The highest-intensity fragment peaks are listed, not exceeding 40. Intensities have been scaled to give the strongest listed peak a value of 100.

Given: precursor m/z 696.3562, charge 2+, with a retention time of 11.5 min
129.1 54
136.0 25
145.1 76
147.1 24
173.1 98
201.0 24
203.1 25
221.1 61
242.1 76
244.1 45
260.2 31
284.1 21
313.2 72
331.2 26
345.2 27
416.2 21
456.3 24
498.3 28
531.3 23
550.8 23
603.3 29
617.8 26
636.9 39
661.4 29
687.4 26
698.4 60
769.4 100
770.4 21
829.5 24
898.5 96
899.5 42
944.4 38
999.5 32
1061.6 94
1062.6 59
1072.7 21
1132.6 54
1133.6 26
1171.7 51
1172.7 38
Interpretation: TAAETNQLDKVTT
Est. probability: 99%
Not ruled out: nothing close
Elemental formula: C57H98N16O24 | Mass error: +2.8 ppm | Share of listed intensity explained: 34% | Protein: 5-formaminoimidazole-4-carboxamide-1-(beta)-D-ribofuranosyl 5'-monophosphate synthetase (purP, A9A1D3) | Taxon: Nitrosopumilus maritimus | Neutral mass: 1390.698 Da | Order taken from the database: T1-A2, E4-L8, K10-V11
Labelled peaks: 173.1 = b2 | 145.1 = a2 | 221.1 = y2 | 1171.7 = b11 | 244.1 = b3 | 636.9 = b12(2+) or y12-18(2+) | 944.4 = b9 | 1172.7 = b11+i | 345.2 = a4 | 687.4 = precursor-18(2+) | 203.1 = y2-18 | 456.3 = b5-18 | 829.5 = b8

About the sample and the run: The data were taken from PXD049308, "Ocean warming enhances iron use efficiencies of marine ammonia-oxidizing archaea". Material from Nitrosopumilus maritimus SCM1 was analysed. The sample: strain: SCM1; material: whole cells; medium: trace metal clean medium with 1 mM ammonia. The protease used was trypsin. Data were collected on Orbitrap Fusion. MS2 resolution: low (0.5 m/z tolerance).